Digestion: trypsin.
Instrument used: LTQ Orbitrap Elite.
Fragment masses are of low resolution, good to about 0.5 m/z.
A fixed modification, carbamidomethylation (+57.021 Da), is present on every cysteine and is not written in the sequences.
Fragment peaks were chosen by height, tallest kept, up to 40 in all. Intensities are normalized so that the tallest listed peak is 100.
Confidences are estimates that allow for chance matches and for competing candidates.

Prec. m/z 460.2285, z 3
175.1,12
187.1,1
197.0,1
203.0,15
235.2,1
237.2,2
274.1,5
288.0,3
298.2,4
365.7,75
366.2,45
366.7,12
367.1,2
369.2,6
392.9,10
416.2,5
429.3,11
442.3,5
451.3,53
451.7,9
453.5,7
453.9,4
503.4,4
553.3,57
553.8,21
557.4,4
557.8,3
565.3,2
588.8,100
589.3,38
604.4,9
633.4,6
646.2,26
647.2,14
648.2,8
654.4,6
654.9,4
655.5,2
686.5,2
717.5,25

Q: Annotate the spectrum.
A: 175.1 y(1) +R | 604.4 y(5) | 553.3 y(9)^2+ | 588.8 y(10)^2+ +A | 392.9 y(10)^3+ | 654.4 y(11)^2+ +M | 203.0 b(2) +AM | 274.1 b(3) +A | 646.2 b(6) +PQF | 647.2 b(6) isotope

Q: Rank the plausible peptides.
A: AMAPQFEMAARR - confident

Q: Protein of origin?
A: Thioredoxin (BAE27_14400, A0A1E7YTD3), residues 73 to 84.

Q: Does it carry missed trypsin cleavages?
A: Missed cleavage count: 1; located after R11.

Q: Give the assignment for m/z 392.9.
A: Peak at m/z 392.9, assigned y(10)^3+: the last 10 residues (APQFEMAARR), charge 3+.